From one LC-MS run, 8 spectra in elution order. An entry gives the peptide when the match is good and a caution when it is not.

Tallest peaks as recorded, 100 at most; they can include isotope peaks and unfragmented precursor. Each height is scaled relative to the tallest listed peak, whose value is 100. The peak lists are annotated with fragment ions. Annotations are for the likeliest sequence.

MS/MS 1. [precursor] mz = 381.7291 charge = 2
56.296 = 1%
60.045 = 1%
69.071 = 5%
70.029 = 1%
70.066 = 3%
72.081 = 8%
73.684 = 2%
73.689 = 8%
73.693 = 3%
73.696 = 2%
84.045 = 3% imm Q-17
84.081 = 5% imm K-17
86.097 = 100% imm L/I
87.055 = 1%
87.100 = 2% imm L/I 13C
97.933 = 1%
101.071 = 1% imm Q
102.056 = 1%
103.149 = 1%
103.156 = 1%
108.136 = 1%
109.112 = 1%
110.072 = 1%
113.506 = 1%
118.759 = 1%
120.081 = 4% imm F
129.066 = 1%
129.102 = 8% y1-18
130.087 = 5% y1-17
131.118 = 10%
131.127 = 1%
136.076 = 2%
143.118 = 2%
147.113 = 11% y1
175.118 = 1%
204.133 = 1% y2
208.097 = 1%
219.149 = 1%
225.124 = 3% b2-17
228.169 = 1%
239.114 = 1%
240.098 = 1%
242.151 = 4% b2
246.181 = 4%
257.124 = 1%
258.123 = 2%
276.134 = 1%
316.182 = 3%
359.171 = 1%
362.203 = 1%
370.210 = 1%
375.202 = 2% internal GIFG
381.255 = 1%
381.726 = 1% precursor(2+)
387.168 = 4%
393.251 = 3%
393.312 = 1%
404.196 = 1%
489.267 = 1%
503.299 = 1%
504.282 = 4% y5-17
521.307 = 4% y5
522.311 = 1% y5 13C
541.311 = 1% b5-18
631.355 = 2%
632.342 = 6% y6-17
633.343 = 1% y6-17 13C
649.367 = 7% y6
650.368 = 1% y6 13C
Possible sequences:
1) LQGIFGK (tentative)

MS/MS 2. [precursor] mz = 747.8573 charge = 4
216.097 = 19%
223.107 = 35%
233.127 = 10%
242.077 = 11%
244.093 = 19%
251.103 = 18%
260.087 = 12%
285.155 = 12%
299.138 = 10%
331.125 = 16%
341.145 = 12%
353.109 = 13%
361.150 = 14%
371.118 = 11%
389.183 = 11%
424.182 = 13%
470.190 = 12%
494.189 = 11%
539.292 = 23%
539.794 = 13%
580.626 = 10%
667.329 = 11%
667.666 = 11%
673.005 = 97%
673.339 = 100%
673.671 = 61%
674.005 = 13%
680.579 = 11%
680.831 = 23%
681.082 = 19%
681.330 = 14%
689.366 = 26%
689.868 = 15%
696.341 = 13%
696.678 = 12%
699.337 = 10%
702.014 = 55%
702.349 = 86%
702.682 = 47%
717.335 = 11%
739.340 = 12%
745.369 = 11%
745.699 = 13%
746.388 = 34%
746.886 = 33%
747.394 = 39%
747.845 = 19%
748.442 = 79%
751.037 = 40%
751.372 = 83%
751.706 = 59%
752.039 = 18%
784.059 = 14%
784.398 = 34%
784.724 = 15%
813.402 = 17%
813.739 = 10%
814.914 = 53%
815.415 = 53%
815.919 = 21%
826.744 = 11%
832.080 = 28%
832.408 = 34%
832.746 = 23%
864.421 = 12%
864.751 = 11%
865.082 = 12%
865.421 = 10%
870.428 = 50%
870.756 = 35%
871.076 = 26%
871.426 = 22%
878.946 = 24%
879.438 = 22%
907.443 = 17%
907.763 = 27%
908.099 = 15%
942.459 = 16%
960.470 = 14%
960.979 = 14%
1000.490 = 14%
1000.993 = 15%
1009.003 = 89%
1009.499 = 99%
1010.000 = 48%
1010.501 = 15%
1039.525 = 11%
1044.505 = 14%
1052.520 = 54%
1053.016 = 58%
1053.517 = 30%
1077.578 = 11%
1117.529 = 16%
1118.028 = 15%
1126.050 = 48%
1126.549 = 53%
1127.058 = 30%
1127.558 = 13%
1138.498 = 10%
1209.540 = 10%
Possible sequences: unassigned

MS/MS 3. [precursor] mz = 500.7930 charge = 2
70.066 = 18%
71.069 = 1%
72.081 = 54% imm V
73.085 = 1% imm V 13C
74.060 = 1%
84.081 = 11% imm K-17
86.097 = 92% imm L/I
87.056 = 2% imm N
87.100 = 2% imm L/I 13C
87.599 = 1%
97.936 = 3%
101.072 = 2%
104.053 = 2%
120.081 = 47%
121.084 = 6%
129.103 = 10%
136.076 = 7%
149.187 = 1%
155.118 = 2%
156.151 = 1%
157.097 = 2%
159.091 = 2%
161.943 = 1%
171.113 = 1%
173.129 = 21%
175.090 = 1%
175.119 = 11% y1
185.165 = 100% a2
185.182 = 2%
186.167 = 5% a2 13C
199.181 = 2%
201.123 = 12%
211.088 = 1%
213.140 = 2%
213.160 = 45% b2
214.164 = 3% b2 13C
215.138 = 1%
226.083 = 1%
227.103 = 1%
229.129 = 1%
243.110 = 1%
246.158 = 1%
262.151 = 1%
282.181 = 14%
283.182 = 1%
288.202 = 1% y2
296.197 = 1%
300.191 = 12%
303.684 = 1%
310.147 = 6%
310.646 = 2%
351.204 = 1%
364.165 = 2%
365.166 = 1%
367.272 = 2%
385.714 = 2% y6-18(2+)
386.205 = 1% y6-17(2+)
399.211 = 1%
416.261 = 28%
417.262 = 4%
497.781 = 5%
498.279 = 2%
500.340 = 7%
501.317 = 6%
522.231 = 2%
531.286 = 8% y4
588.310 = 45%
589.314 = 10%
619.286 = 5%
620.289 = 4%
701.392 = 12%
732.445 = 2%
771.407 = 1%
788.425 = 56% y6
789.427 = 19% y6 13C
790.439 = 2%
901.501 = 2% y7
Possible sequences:
1) VIKEENLR (tentative)

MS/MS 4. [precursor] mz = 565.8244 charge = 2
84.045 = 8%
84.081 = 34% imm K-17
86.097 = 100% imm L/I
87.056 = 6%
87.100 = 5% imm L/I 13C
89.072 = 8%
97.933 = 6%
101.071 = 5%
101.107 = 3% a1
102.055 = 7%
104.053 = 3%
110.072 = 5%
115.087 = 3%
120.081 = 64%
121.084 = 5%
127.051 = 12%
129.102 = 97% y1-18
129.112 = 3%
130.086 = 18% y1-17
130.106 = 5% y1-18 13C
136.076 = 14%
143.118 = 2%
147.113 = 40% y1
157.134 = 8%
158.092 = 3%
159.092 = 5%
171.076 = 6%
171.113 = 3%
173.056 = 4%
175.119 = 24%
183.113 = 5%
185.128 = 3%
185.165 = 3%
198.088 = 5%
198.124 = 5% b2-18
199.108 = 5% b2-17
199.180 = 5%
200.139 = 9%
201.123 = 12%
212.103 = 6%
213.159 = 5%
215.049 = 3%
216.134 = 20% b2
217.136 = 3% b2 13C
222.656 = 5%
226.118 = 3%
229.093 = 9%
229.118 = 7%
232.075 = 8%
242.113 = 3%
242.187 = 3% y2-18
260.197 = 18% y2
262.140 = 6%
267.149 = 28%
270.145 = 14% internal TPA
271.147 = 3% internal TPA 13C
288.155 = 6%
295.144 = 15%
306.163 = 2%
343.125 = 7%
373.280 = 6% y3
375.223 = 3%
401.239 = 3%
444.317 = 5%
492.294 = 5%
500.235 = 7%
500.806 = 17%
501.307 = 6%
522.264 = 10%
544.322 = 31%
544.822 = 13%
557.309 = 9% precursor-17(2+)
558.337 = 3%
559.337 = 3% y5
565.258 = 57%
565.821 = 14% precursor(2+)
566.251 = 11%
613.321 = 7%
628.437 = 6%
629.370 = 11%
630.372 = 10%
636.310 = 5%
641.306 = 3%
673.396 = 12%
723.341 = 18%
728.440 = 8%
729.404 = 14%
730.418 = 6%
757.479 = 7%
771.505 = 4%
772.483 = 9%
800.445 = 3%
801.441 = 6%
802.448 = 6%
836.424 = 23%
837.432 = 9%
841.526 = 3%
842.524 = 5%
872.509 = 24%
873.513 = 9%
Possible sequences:
1) KSGTTPADIIK (tentative)

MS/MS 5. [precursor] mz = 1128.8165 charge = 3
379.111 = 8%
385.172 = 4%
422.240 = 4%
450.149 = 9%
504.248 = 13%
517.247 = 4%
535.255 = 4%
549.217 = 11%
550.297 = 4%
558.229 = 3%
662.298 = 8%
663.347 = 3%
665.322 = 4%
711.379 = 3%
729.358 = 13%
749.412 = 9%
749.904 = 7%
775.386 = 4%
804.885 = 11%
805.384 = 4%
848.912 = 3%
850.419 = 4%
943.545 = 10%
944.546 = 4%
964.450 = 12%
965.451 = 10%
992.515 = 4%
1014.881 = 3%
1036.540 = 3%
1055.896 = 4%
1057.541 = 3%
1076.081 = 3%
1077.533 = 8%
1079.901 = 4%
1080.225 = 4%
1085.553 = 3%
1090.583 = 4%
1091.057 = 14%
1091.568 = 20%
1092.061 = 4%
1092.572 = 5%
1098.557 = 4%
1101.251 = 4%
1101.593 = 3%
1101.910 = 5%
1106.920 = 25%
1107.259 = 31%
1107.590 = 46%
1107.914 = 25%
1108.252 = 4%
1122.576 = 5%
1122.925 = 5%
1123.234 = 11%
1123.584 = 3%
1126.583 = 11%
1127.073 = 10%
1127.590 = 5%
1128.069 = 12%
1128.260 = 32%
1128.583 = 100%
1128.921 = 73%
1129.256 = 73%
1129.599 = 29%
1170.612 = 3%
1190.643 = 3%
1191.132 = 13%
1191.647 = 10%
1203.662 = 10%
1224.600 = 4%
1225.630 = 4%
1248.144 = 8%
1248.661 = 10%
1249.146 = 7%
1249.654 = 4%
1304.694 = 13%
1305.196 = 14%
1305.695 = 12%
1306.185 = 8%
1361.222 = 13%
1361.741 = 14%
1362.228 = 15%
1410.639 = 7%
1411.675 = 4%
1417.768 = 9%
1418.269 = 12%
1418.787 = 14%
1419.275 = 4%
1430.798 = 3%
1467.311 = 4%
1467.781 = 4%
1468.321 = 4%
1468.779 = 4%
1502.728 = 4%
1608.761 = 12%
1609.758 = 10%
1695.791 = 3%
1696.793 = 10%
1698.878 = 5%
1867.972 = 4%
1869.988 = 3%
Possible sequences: unidentified

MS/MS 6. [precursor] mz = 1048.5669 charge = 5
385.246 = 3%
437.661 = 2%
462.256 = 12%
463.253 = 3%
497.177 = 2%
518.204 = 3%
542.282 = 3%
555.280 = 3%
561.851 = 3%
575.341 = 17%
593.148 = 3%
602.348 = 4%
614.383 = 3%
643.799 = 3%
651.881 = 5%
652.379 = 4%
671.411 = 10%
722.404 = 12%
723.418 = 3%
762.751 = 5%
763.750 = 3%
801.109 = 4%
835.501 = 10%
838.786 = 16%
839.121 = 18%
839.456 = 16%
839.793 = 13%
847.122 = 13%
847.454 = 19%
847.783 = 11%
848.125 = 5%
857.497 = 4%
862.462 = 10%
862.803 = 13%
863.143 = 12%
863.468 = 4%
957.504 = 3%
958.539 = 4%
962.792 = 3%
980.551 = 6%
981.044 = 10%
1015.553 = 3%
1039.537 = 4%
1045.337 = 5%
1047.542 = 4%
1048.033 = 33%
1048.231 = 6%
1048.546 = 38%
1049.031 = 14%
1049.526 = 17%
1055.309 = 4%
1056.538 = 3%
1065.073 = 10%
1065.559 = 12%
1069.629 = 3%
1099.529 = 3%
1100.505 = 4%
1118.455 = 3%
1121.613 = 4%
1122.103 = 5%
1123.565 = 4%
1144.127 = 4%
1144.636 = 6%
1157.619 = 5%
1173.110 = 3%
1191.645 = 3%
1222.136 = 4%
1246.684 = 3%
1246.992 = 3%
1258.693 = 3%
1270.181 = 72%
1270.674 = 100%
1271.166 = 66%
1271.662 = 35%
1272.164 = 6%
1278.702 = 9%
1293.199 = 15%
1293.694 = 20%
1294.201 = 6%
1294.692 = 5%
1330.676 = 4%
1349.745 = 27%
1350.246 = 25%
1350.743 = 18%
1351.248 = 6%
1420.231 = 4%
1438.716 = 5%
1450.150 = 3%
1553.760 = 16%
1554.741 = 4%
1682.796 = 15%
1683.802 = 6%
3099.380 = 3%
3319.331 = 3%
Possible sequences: no peptide assigned

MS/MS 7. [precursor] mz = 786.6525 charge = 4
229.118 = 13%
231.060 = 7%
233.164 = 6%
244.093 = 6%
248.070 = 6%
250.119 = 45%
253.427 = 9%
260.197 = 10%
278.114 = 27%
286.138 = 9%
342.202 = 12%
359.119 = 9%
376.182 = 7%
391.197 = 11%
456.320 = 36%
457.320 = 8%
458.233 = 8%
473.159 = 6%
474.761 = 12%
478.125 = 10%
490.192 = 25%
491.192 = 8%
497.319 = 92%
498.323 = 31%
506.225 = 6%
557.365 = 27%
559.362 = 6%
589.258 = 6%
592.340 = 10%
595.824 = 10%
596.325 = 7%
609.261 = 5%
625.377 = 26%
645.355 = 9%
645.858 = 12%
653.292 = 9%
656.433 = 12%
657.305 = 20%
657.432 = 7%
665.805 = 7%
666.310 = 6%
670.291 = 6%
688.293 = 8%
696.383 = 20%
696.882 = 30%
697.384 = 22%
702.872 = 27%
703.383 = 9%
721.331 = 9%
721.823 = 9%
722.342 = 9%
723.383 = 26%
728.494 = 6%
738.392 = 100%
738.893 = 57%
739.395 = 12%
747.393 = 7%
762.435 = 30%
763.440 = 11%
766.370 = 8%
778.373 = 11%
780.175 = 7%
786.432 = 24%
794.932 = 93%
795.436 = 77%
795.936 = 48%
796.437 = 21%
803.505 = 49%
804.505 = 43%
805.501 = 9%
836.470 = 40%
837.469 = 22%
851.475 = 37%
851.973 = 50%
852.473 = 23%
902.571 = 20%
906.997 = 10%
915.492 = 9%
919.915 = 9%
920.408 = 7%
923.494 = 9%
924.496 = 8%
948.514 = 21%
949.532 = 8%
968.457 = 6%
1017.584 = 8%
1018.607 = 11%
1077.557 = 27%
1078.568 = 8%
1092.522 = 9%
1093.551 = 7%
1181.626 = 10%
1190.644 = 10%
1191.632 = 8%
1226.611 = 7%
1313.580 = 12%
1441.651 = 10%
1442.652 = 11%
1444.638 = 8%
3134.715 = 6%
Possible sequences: none found

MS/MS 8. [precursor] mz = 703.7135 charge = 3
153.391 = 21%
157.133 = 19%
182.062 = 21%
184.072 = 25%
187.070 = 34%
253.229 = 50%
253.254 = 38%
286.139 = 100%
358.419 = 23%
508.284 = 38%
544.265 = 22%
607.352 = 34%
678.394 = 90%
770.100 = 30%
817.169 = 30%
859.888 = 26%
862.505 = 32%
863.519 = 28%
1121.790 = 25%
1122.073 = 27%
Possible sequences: no reliable match

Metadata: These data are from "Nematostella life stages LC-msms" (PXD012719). The origin of the sample is Nematostella vectensis. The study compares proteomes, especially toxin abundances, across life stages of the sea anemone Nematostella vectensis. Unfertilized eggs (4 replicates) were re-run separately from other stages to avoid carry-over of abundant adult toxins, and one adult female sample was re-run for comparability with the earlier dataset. Cleaved with trypsin. Run on Q Exactive, fragmented with HCD.